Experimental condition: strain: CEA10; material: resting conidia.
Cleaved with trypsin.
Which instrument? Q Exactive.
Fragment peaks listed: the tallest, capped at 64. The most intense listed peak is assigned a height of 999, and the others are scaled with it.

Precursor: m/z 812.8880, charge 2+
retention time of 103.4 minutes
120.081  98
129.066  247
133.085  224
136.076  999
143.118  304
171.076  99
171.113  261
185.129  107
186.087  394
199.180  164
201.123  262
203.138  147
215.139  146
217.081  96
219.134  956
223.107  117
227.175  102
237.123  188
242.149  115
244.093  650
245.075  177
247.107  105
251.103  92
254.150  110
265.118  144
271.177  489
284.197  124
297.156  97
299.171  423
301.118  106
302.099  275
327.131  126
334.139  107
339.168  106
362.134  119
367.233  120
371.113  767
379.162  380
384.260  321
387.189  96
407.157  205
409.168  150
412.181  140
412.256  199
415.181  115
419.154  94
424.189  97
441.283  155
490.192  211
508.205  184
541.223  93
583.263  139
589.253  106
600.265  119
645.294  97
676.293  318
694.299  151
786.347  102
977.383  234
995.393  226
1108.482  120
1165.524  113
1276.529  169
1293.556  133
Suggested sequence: AGDYTSVDEGIGAGLLS (near certain, 99%)
Mods: none
Theoretical neutral mass: 1623.7628 Da
Matched intensity: 49%
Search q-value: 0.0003
Neutral mass: 1623.761 Da
Peptide ends: one end was not made by the enzyme
Order taken from the database: A1-G2, S6-V7, D8-G10, G12-G14, L16-S17
Assignments:
219.134: y2
129.066: b2
244.093: b3
407.157: b4
508.205: b5
694.299: b7
995.393: b10
1108.482: b11
1293.556: b14
201.123: y2-H2O
490.192: b5-H2O
676.293: b7-H2O
977.383: b10-H2O
379.162: a4
186.087: GAG internal
242.149: IGA internal
284.197: GLL internal
299.171: GIGA internal
302.099: DEG internal
415.181: DEGI internal
136.076: Imm-Y